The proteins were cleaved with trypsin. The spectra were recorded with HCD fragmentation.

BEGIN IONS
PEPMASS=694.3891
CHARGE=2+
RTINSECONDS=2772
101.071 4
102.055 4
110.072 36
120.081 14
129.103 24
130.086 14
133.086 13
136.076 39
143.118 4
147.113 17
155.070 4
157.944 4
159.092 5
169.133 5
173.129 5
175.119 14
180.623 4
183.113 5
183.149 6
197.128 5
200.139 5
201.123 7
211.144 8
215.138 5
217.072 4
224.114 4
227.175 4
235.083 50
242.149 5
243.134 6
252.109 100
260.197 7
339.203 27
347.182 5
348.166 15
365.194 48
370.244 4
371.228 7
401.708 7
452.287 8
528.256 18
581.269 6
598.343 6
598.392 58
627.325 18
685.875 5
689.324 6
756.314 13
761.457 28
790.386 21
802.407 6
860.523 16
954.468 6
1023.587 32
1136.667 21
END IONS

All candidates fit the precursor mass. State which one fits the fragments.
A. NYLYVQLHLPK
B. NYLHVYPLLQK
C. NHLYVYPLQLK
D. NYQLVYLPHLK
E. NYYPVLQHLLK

C - NHLYVYPLQLK.

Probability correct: 99%
Fragment annotation:
101.071 → imm. Q
110.072 → imm. H
129.103 → y1-H2O
130.086 → y1-NH3
136.076 → imm. Y
147.113 → y1
183.149 → int(PL-CO)
211.144 → int(PL)
224.114 → a2
235.083 → b2-NH3
242.149 → int(LQ)
252.109 → b2
260.197 → y2
339.203 → int(PLQ)
347.182 → b3-H2O
348.166 → b3-NH3
365.194 → b3
370.244 → y3-H2O
371.228 → y3-NH3
452.287 → int(PLQL)
528.256 → b4
598.392 → y5
627.325 → b5
685.875 → precursor-NH3++
761.457 → y6
790.386 → b6
860.523 → y7
1023.587 → y8
1136.667 → y9